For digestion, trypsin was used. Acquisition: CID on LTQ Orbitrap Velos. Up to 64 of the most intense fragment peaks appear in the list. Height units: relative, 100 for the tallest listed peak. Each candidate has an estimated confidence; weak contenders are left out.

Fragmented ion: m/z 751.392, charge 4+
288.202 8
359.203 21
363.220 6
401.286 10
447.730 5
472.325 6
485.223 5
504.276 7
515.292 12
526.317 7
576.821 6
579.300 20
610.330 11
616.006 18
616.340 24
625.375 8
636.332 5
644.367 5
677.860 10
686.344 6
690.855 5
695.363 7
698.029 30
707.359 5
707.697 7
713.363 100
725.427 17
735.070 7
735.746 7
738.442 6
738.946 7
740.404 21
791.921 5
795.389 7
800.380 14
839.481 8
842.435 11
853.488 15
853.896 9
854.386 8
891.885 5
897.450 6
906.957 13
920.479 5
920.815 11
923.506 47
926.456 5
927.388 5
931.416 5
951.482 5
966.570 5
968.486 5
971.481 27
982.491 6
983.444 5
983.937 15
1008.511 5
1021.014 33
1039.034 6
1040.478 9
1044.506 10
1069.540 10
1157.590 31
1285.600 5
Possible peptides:
1. ILPTEDMPFLPDGTPVDIVLNPLGVPSR: good, 90%
PTMs: none; Elemental formula: C137H220N32O41S; Monoisotopic mass: 3001.5834 Da; Intensity explained: 25%; Bonds covered: 10 of 27; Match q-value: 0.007; Precursor neutral mass: 3001.539 Da; Order not shown by the fragments: I1-M7, P11-T14, P15-I18, V19-L20, P22-L23, G24-V25, P26-R28
Marked peaks: 359.203 = y3; 363.220 = y7 2+; 515.292 = y5; 526.317 = y10 2+; 725.427 = y7; 738.442 = y14 2+; 738.946 = y14 2+ isotope; 800.380 = b7; 839.481 = y8; 897.450 = b8; 923.506 = y18 2+; 1044.506 = b9; 1157.590 = b10